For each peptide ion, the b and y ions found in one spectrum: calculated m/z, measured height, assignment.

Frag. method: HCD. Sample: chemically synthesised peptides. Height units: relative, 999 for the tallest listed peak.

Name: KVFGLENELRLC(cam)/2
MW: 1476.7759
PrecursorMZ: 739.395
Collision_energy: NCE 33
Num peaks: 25
179.048 321 y1
228.171 319 b2
292.133 127 y2
375.239 174 b3
432.261 42 b4
448.234 212 y3
467.227 6 y7 2+
523.769 11 y8 2+
545.345 105 b5
561.318 372 y4
593.833 174 b10 2+
625.814 69 y10 2+
650.375 64 b11 2+
674.387 68 b6
690.360 140 y5
788.430 19 b7
804.403 413 y6
917.473 39 b8
933.446 461 y7
1030.557 25 b9
1046.530 176 y8
1103.551 629 y9
1186.658 14 b10
1250.620 999 y10
1349.688 141 y11

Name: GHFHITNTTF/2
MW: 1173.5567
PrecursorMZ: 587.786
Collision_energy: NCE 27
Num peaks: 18
166.086 724 y1
195.088 357 b2
267.134 749 y2
342.156 134 b3
347.177 54 b6 2+
368.182 59 y3
404.198 368 b7 2+
454.722 999 b8 2+
479.215 353 b4
505.246 518 b9 2+
583.272 52 y5
592.299 529 b5
693.347 293 b6
696.356 43 y6
807.390 397 b7
908.437 503 b8
980.484 74 y8
1009.485 205 b9

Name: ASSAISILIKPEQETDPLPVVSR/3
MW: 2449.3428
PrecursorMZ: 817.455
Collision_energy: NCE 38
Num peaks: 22
159.076 115 b2
175.119 128 y1
246.108 98 b3
262.151 57 y2
279.174 25 y5 2+
317.146 149 b4
361.219 50 y3
430.230 38 b5
460.288 17 y4
517.262 21 b6
557.341 350 y5
670.425 30 y6
733.878 21 y13 2+
767.477 999 y7
797.925 55 y14 2+
882.504 59 y8
983.552 60 y9
1112.595 47 y10
1240.653 24 y11
1369.696 22 y12
1466.749 215 y13
1594.844 32 y14

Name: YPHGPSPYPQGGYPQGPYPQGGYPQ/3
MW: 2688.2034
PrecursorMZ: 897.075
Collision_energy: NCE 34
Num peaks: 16
147.076 237 y1
244.129 999 y2
261.123 41 b2
407.193 106 y3
619.783 34 b12 2+
639.289 59 b6
736.341 59 b7
746.347 50 y7
842.381 35 b16 2+
899.405 107 b8
1113.506 40 b21 2+
1124.516 49 b10
1238.559 78 b12
1401.622 149 b13
1626.734 40 b15
1683.755 58 b16

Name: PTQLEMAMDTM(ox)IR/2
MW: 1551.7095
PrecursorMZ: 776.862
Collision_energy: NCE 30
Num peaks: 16
175.119 318 y1
199.108 319 b2
327.166 943 b3
440.250 343 b4
536.286 291 y4
569.293 302 b5
651.313 300 y5
700.333 85 b6
771.371 59 b7
782.354 538 y6
853.391 924 y7
984.431 952 y8
1113.474 999 y9
1226.558 619 y10
1354.616 224 y11
1455.664 87 y12

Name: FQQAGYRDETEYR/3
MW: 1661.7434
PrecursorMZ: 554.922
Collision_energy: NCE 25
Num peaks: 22
175.119 6 y1
276.134 203 b2
284.640 1 y4 2+
338.182 50 y2
404.193 32 b3
426.212 2 b7 2+
467.225 4 y3
475.230 8 b4
483.725 1 b8 2+
484.725 14 y7 2+
548.246 2 b9 2+
566.257 17 y8 2+
568.273 12 y4
594.768 125 y9 2+
598.770 1 b10 2+
630.286 280 y10 2+
663.291 4 b11 2+
694.315 999 y11 2+
695.315 136 b6
697.315 7 y5
758.345 110 y12 2+
812.342 6 y6

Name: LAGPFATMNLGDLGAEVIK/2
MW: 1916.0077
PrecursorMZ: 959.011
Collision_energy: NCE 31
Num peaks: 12
147.113 429 y1
260.197 481 y2
557.308 451 b6
616.366 305 y6
729.451 337 y7
838.440 397 y16 2+
901.499 999 y9
1014.583 335 y10
1128.626 699 y11
1259.666 528 y12
1360.714 783 y13
1431.751 471 y14

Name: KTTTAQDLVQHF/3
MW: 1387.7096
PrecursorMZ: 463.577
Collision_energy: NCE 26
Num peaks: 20
166.086 803 y1
230.150 36 b2
265.640 123 y4 2+
303.145 413 y2
316.174 119 b6 2+
322.182 130 y5 2+
331.198 55 b3
373.688 231 b7 2+
379.695 28 y6 2+
430.230 58 b8 2+
431.204 412 y3
432.245 174 b4
443.725 83 y7 2+
503.282 460 b5
530.272 999 y4
631.341 120 b6
643.356 246 y5
746.368 715 b7
758.383 443 y6
859.452 140 b8

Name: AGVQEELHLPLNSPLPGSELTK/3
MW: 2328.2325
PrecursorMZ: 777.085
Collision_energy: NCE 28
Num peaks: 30
147.113 185 y1
228.134 225 b3
356.193 77 b4
366.200 324 y7 2+
471.269 202 y9 2+
489.256 114 b9 2+
514.785 81 y10 2+
537.783 97 b10 2+
594.325 102 b11 2+
628.348 62 y12 2+
634.341 62 y6
651.346 175 b12 2+
676.875 118 y13 2+
694.862 307 b13 2+
727.362 60 b7
731.393 999 y7
733.417 98 y14 2+
743.388 70 b14 2+
799.930 70 b15 2+
844.477 162 y8
864.421 105 b8
941.530 618 y9
977.505 332 b9
987.531 228 y18 2+
1028.562 180 y10
1051.560 196 y19 2+
1142.605 118 y11
1187.642 100 b11
1301.685 93 b12
1388.717 149 b13